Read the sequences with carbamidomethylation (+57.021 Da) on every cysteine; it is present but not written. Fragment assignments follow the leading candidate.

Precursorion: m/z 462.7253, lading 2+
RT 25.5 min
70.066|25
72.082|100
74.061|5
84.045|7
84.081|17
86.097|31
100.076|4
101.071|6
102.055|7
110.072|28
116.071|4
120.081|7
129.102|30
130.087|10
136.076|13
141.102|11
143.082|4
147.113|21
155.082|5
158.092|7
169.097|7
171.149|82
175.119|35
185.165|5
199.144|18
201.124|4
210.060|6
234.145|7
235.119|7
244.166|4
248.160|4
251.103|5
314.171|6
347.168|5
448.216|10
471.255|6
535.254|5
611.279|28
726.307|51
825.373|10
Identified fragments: 175.119: y(1) +R, 347.168: y(3) +GD, 448.216: y(4) +T, 611.279: y(5) +Y, 726.307: y(6) +D, 825.373: y(7) +V, 199.144: b(2) +VV, 314.171: b(3) +D, 158.092: y(1)-NH3, 171.149: a(2), 72.082: imm V, 74.061: imm T, 136.076: imm Y
Ranking: {"VVDYTGDR": "99%"}
Modified residues: none; Elemental formula: C39H61N11O15; Theoretical neutral mass: 923.4349 Da; Mass error: +1.3 ppm; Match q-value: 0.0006; Taxon: Caenorhabditis elegans

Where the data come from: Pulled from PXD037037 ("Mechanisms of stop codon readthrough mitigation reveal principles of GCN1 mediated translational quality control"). Species in the dataset: Caenorhabditis elegans and Homo sapiens. Cleaved with trypsin. The instrument in this experiment was Q Exactive HF; ions were fragmented by HCD.